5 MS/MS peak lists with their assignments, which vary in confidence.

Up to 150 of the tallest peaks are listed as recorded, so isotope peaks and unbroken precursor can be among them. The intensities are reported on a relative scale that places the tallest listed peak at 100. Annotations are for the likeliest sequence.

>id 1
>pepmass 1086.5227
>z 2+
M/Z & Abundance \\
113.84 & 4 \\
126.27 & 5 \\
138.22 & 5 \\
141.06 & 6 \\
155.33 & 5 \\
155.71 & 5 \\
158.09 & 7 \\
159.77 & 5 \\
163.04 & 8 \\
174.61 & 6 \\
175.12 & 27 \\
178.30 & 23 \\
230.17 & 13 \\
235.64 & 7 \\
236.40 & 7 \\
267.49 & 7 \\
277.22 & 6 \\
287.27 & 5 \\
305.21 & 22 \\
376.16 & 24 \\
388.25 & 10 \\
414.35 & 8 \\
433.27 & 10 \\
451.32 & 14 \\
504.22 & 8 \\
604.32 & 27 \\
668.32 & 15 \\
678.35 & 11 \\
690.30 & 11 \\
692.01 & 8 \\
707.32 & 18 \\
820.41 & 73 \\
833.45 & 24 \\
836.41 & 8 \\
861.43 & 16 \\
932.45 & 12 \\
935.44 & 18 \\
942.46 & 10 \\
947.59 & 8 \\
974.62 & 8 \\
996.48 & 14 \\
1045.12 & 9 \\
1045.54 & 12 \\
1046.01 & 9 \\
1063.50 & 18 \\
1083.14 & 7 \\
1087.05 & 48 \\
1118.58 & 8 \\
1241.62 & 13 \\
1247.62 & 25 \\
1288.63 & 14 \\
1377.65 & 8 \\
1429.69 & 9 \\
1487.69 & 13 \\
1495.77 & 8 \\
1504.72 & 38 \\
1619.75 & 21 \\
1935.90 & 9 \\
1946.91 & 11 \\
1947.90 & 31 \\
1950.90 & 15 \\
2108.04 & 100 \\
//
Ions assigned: 175.12: y1, 707.32: y4, 820.41: y5, 935.44: y6, 1063.50: y7, 1247.62: y9, 1504.72: y11, 1619.75: y12, 668.32: b3, 158.09: y1-NH3, 376.16: y2-NH3, 504.22: y3-NH3, 690.30: y4-NH3, 1487.69: y11-NH3, 604.32: b3-CH4SO, 861.43: b5-CH4SO, 1288.63: b9-CH4SO, 305.21: intact tag
Candidates:
1. [+304.2071]-M[+15.9949]TDQEAIQDLWQW[+31.9898]R - 90%
Matched intensity: 41%; Measured neutral mass: 2171.031 Da

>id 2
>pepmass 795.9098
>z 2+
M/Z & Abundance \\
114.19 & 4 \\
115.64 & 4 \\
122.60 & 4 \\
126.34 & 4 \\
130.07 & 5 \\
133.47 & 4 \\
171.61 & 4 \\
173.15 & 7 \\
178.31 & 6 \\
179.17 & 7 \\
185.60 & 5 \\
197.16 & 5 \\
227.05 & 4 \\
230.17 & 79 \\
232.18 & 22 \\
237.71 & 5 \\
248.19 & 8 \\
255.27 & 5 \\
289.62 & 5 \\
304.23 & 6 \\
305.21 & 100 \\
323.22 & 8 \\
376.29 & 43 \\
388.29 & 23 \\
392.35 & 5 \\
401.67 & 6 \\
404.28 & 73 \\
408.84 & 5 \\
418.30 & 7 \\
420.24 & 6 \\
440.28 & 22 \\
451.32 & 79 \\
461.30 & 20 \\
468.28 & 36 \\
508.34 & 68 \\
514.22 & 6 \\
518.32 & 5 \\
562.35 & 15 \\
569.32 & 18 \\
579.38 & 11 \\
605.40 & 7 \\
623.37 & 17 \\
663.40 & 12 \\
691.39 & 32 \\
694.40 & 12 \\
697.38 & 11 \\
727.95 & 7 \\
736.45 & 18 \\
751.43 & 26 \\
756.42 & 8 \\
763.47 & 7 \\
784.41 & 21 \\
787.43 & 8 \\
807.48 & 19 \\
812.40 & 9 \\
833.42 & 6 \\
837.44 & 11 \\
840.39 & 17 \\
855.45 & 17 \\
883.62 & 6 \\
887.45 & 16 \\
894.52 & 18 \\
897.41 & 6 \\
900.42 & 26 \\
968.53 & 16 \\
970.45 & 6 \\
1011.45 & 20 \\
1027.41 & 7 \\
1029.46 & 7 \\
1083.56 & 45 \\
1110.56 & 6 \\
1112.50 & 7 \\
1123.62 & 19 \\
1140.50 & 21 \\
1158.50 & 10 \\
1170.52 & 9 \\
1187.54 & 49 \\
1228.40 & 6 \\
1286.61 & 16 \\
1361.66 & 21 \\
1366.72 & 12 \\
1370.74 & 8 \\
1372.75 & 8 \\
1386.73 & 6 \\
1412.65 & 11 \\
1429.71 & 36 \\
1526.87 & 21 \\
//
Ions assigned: 451.32: y1, 694.40: y3, 751.43: y4, 900.42: y5, 1029.46: y6, 1187.54: y8, 404.28: b1, 461.30: b2, 562.35: b3, 691.39: b4, 840.39: b5, 897.41: b6, 1011.45: b7, 1140.50: b8, 1112.50: y7-H2O, 376.29: a1, 663.40: a4, 812.40: a5, 305.21: intact tag
Candidates:
1. [+304.2071]-VGTEC[+45.9877]GNQ[+0.9840]K[+304.2071] - 60%
2. [+304.2071]-VGTEC[+45.9877]GN[+0.9840]QK[+304.2071] - 30%
The fragments leave the site open.
Measured neutral mass: 1589.805 Da

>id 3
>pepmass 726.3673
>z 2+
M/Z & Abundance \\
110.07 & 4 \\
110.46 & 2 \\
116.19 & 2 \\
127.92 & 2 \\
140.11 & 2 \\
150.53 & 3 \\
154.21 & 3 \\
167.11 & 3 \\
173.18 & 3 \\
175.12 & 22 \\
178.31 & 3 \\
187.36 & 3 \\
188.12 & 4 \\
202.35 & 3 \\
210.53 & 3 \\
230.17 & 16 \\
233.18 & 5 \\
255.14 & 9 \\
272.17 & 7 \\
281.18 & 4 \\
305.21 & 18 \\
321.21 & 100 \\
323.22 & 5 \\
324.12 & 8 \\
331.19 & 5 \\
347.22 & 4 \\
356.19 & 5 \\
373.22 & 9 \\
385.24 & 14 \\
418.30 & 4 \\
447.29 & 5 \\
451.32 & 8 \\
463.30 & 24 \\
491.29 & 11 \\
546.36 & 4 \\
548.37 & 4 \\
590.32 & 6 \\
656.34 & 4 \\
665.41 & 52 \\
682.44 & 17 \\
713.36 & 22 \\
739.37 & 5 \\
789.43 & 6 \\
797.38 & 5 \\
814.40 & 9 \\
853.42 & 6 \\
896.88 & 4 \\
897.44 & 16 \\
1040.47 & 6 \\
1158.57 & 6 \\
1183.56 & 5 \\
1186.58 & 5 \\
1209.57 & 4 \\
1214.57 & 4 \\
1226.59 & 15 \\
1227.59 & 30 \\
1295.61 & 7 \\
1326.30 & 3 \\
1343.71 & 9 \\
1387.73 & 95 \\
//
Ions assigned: 175.12: y1, 272.17: y2, 373.22: y3, 656.34: y6, 713.36: y7, 814.40: y8, 491.29: b1, 739.37: b3, 853.42: b5, 255.14: y2-NH3, 356.19: y3-NH3, 797.38: y8-NH3, 897.44: y9-CH4SO, 789.43: b5-CH4SO, 463.30: a1, 305.21: intact tag
Candidates:
1. [+304.2071]-WM[+15.9949]TGGPETPR - 98%
Matched intensity: 27%; Measured neutral mass: 1450.720 Da; Specificity: one end was not made by the enzyme

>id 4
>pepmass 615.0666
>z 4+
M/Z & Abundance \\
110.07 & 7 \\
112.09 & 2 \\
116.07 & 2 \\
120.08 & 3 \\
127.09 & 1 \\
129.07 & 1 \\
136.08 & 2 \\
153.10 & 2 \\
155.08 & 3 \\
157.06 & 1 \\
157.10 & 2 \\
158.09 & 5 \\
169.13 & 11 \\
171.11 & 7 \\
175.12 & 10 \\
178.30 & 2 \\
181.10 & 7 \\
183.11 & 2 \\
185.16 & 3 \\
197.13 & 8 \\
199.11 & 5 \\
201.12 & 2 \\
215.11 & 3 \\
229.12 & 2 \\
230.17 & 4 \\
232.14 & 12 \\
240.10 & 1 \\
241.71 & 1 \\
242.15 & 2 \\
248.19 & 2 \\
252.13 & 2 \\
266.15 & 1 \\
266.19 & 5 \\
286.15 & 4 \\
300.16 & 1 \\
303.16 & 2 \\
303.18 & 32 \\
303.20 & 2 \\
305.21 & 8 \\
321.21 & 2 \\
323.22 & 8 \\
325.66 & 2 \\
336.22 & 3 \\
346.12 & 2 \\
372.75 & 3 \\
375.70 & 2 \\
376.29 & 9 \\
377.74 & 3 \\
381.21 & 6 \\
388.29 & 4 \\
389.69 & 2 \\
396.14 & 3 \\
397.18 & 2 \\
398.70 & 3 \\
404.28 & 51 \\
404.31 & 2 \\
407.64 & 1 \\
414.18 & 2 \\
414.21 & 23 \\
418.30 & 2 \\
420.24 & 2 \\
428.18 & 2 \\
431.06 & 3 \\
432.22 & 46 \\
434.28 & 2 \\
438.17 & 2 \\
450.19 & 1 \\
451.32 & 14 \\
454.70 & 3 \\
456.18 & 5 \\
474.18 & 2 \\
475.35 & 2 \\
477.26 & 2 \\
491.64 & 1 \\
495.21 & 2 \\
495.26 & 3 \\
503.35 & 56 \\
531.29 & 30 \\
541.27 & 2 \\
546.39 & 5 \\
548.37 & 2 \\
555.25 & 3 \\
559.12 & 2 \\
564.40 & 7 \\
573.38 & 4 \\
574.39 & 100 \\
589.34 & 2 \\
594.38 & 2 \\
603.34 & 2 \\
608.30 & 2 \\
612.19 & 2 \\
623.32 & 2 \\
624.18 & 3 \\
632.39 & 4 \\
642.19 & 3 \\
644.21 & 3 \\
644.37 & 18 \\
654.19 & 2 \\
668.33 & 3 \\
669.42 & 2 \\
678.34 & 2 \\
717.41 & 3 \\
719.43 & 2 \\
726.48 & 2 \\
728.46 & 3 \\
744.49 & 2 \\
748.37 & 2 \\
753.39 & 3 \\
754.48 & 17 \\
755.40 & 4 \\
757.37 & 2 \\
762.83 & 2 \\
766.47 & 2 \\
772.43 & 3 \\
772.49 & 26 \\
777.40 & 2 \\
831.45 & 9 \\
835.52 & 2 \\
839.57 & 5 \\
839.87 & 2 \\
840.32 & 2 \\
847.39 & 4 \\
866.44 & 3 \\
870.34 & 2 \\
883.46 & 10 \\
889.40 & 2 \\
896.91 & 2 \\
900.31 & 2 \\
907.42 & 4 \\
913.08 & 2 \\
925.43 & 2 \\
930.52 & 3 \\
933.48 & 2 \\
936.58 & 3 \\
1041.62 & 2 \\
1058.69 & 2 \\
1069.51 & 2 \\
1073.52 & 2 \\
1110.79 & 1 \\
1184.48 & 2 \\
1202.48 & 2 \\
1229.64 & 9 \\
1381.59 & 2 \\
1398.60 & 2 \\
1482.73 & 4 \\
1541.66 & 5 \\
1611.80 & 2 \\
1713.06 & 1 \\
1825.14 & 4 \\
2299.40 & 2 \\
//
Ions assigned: 175.12: y1, 232.14: y2, 303.18: y3, 432.22: y4, 531.29: y5, 266.15: y5++, 644.37: y6, 772.43: y7, 925.43: y8, 1202.48: y10, 1398.60: y12, 404.28: b1, 503.35: b2, 574.39: b3, 772.49: b5, 158.09: y1-NH3, 215.11: y2-NH3, 286.15: y3-NH3, 414.21: y4-H2O, 755.40: y7-NH3, 907.42: y8-H2O, 1184.48: y10-H2O, 754.48: b5-H2O, 1041.62: b8-H2O, 376.29: a1, 475.35: a2, 546.39: a3, 744.49: a5, 129.07: AG internal, 169.13: PV-CO internal, 171.11: VA internal, 181.10: PT-H2O internal, 183.11: IS-H2O internal, 197.13: PV internal, 199.11: PT internal, 201.12: IS internal, 229.12: VE internal, 242.15: QL internal, 300.16: VEA internal, 346.12: PVC[+45.9877] internal, 431.06: C[+45.9877]QE[+23.9581] internal, 474.18: PVC[+45.9877]Q internal, 559.12: C[+45.9877]QE[+23.9581]Q internal, 112.09: imm(R-NH3), 305.21: intact tag
Candidates:
1. [+304.2071]-VVAPTISSPVC[+45.9877]QEQLVEAGR with an aluminium ion in place of three protons (+23.958 Da); the site is not settled - 40%
Measured neutral mass: 2456.237 Da

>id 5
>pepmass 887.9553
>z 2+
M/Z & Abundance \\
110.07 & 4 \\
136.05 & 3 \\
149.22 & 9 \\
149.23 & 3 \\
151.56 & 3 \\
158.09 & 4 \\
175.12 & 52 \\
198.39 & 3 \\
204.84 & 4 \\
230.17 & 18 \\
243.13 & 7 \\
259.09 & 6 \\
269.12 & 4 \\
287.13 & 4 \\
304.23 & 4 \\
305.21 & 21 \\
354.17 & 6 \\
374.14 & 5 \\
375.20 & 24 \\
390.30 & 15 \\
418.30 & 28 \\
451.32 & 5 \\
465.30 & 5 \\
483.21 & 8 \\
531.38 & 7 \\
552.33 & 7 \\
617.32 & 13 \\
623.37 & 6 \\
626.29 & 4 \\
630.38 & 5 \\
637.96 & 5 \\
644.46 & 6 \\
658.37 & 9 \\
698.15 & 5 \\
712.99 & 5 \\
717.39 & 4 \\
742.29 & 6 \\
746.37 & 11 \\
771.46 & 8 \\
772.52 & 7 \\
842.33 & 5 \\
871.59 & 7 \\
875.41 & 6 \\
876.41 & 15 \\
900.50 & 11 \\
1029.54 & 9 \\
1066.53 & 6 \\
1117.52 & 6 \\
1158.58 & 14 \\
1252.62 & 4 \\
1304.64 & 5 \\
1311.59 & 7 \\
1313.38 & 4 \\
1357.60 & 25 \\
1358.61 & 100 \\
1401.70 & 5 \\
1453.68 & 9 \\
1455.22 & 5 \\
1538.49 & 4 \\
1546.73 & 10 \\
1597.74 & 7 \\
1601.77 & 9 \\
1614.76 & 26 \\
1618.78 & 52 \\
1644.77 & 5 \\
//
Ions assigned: 175.12: y1, 375.20: y3, 617.32: y5, 746.37: y6, 875.41: y7, 1117.52: y9, 1357.60: y11, 418.30: b1, 658.37: b3, 771.46: b4, 900.50: b5, 1029.54: b6, 1158.58: b7, 158.09: y1-NH3, 287.13: y2-NH3, 390.30: a1, 630.38: a3, 354.17: E[-18.0106]EL internal, 483.21: E[-18.0106]ELE internal, 305.21: intact tag
Candidates:
1. [+304.2071]-IE[-18.0106]ELEEEIEAER - 30%
2. [+304.2071]-IE[-18.0106]ELEEELEAER - 30%
3. [+304.2071]-IEE[-18.0106]LEEEIEAER - 30%
Measured neutral mass: 1773.896 Da

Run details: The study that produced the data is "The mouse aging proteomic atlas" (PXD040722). Species sampled: Mus musculus. Enzyme: trypsin. These spectra were measured on Orbitrap Fusion Lumos.